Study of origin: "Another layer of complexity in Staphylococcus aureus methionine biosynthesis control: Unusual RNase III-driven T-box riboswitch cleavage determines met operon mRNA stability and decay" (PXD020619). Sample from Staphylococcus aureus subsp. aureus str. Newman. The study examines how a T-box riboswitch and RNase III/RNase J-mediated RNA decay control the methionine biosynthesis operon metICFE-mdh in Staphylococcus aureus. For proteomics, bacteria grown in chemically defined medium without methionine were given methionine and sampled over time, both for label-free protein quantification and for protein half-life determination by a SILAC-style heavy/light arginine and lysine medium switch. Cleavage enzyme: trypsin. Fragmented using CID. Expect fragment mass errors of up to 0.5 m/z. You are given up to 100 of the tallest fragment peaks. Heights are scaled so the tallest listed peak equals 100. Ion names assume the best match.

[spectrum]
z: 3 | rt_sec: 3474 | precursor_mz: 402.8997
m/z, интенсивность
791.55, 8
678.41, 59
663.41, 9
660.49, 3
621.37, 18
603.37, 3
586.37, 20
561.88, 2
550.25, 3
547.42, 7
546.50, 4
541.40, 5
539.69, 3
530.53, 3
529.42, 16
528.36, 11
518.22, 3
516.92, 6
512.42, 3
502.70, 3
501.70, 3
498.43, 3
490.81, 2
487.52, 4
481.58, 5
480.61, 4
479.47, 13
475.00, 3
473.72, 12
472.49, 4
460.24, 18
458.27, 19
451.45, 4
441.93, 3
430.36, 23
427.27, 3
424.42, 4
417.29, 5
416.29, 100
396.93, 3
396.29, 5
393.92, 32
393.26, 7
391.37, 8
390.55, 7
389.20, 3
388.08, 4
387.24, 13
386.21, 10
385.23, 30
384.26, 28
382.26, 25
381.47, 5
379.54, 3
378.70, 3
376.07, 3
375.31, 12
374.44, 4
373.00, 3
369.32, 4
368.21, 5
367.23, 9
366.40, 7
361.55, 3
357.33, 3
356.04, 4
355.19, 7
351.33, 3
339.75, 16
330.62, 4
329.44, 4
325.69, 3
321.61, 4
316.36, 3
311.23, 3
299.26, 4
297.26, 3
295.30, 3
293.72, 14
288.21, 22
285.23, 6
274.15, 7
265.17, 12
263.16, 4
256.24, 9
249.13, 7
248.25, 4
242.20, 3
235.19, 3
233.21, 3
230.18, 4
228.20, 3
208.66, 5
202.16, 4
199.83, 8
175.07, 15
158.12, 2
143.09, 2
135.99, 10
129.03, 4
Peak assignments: 175.07 y1; 288.21 y2; 416.29 y3; 529.42 y4; 265.17 y4(2+); 586.37 y5; 293.72 y5(2+); 375.31 y6(2+); 242.20 b2; 458.27 b4; 621.37 b5; 678.41 b6; 339.75 b6(2+); 460.24 b8(2+); 387.24 b7-18(2+); 135.99 Imm-Y; 417.29 y3+i; 530.53 y4+i
Proposed peptide: KLSEYGLQLR
Assignment confidence: 0.99
Modified residues: none
Molecular formula: C54H91N15O16
Precursor mass error: +0.4 ppm
Share of listed intensity explained: 43%
Cleavages seen: 7 of 9
Taxon: Staphylococcus aureus
Precursor neutral mass: 1205.677 Da